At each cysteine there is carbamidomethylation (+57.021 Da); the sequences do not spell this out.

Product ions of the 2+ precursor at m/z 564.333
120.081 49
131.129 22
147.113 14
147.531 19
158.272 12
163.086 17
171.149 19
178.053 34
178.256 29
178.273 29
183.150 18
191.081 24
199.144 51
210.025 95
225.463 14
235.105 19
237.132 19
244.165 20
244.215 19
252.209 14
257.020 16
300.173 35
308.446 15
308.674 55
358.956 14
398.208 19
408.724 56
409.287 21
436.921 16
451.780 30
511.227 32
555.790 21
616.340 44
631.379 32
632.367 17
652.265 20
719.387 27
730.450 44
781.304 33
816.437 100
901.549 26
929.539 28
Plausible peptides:
  VVLPSLACLR: good, 90%
Molecular formula: C50H90N14O13S
Explained intensity: 26%
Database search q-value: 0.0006
Neutral mass: 1126.651 Da
Residues the ladder does not order: L6-R10
Fragment ions: 171.149: a2; 199.144: b2; 408.724: y7++; 409.287: b4; 632.367: y5; 719.387: y6; 816.437: y7; 929.539: y8

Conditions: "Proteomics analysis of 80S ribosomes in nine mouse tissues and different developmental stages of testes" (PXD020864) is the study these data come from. Organism: Mus musculus. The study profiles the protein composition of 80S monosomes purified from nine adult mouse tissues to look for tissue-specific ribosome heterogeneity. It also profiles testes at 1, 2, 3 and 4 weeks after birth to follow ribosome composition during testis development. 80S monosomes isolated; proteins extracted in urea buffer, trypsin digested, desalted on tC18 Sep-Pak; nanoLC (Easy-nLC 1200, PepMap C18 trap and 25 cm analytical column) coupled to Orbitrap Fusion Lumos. The sample: material: brain; time: adult; extract: 80S ribosome (monosome) proteins. The digestion used trypsin. The instrument was Orbitrap Fusion Lumos, and the fragmentation method was HCD.